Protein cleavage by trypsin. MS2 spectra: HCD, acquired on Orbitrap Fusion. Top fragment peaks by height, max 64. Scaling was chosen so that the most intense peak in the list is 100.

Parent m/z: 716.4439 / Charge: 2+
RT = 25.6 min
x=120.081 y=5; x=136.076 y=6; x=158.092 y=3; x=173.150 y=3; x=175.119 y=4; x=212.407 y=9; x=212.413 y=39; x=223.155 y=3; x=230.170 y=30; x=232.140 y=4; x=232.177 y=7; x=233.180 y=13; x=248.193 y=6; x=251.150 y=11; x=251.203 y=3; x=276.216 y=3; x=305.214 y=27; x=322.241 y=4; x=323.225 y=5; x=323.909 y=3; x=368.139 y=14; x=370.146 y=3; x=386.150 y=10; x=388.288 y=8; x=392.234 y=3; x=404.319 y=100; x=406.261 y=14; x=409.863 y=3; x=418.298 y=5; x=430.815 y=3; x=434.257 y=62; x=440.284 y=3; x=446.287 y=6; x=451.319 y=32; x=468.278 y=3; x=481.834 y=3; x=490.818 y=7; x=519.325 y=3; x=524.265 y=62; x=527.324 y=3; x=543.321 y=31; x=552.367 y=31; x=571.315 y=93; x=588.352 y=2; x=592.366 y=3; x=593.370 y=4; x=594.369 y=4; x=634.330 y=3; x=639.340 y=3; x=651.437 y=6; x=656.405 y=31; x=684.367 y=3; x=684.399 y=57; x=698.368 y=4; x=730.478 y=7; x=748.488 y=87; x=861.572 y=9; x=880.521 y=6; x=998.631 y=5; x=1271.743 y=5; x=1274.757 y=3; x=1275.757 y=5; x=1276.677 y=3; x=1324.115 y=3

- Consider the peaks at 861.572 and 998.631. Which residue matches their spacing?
  Gap: 137.059 | Match: histidine (H) | Residue mass: 137.059

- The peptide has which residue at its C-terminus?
  Lysine, i.e. K.

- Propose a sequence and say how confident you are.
  [TMTpro]-EHLPVTK[TMTpro]
Probability correct: 0.98

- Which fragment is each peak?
  - HL-CO internal, 223.155
- HL internal, 251.150
- cleaved tag, 305.214
- a1, 406.261
- b1, 434.257
- y1, 451.319
- y6-H2O²⁺, 490.818
- a2, 543.321
- y2, 552.367
- b2, 571.315
- y3, 651.437
- a3, 656.405
- b3, 684.399
- y4-H2O, 730.478
- y4, 748.488
- y5, 861.572
- b5, 880.521
- y6, 998.631

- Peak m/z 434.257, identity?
  The signal at m/z 434.257 corresponds to b1, namely the first residue (E), charge 1+.

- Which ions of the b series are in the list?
  b1, b2, b3 and b5.

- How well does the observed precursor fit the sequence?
  Using the theoretical m/z of 716.4444, one obtains an error of -0.7 ppm.

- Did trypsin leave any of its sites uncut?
  No, none.